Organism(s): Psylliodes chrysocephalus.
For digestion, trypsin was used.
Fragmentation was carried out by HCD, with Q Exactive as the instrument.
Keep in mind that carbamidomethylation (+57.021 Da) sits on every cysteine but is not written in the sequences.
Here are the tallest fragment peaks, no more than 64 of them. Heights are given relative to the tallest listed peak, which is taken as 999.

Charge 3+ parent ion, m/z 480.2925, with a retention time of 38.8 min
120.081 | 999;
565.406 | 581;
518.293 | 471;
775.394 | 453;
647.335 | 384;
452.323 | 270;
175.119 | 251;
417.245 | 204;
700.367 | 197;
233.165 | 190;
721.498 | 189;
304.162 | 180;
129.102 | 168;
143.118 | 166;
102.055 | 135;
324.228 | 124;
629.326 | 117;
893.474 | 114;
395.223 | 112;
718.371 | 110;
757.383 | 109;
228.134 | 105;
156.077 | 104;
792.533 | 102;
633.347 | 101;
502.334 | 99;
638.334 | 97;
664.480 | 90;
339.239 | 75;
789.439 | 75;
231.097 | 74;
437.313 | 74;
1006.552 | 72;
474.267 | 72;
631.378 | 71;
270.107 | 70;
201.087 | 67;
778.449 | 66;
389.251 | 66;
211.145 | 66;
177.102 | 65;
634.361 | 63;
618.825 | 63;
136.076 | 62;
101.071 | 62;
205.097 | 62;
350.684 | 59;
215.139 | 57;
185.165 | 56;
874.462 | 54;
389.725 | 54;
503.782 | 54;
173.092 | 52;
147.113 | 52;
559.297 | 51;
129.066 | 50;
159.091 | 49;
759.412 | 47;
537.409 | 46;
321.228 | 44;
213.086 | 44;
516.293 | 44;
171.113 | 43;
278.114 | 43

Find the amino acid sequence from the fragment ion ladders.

Neutral precursor mass: 1437.856 Da, from m/z 480.2925 at charge 3+.

y series, read from the C-terminus, beginning at water plus a proton (19.018):
y1 175.119: +156.101 = R
y2 304.162: +129.043 = E
y3 417.245: +113.083 = L/I
y4 518.293: +101.048 = T
y5 647.335: +129.042 = E
y6 718.371: +71.036 = A
y7 775.394: +57.023 = G
y8 874.462: +99.068 = V
Beyond the last y ion, up to the whole peptide (MH+): 564.40 = residues left unassigned

b series (read from the N-terminus; start 1.007, a proton):
b(n) 339.239: +338.232 = residues left unassigned
b(n) 452.323: +113.084 = L/I
b(n) 565.406: +113.083 = L/I
b(n) 664.480: +99.074 = V
b(n) 721.498: +57.018 = G
b(n) 792.533: +71.035 = A

That gives [338.232 Da]LLVGAETLER; these steps do not settle the rest. I and L are not distinguished.

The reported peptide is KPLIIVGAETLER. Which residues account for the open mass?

KPL accounts for the 338.232 gap (calc. 338.232).
Peptide mass: 1437.856 Da (calculated).

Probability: 99%
Assignments: 101.071 (int(GA-28)), 102.055 (imm. E), 129.066 (int(GA)), 173.092 (int(AE-28)), 175.119 (y1), 201.087 (int(AE)), 211.145 (int(PL)), 213.086 (int(ET-18)), 215.139 (int(TL)), 228.134 (int(VGA)), 231.097 (int(ET)), 304.162 (y2), 321.228 (b3-18), 324.228 (b6-17^2+), 339.239 (b3), 350.684 (y6-18^2+), 417.245 (y3), 437.313 (int(PLII)), 452.323 (b4), 518.293 (y4), 537.409 (a5), 565.406 (b5), 629.326 (y5-18), 647.335 (y5), 664.480 (b6), 700.367 (y6-18), 718.371 (y6), 721.498 (b7), 757.383 (y7-18), 775.394 (y7), 792.533 (b8), 874.462 (y8)
Another precursor seems to contribute: FGTELDFEINKK, 3+, precursor 480.92. Ions: 147.113 (y1), 205.097 (b2), 389.251 (y3), 502.334 (y4), 631.378 (y5), 778.449 (y6), 893.474 (y7), 1006.552 (y8)